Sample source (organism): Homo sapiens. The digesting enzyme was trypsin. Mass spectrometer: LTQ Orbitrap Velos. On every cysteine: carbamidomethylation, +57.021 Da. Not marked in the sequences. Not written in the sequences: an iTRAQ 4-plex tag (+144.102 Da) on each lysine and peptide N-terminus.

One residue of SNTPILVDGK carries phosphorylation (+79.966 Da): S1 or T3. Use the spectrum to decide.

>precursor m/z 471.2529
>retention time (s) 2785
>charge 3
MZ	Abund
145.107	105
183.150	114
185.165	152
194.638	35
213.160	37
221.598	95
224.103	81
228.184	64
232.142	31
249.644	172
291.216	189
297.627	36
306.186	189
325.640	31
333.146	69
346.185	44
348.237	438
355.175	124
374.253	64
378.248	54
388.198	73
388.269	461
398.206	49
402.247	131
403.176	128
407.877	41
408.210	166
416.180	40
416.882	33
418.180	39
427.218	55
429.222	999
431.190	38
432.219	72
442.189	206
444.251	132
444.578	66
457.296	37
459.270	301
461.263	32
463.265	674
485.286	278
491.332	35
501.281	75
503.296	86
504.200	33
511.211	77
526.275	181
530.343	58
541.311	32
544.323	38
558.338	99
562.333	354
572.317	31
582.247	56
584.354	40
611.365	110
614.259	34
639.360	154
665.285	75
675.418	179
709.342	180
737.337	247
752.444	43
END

Site: T3. Peptide: SNT[+79.9663]PILVDGK. A fit to b1 at 232.142 and b2 at 346.185 is obtained with T3 and not with S1.

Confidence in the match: almost certain
Peak labels: 185.165 int LV-CO, 213.160 int LV, 232.142 b1, 291.216 y1, 346.185 b2, 348.237 y2, 429.222 b3-H3PO4, 463.265 y3, 526.275 b4-H3PO4, 544.323 y4-H2O, 562.333 y4, 639.360 b5-H3PO4, 675.418 y5, 709.342 a5, 737.337 b5, 752.444 b6-H3PO4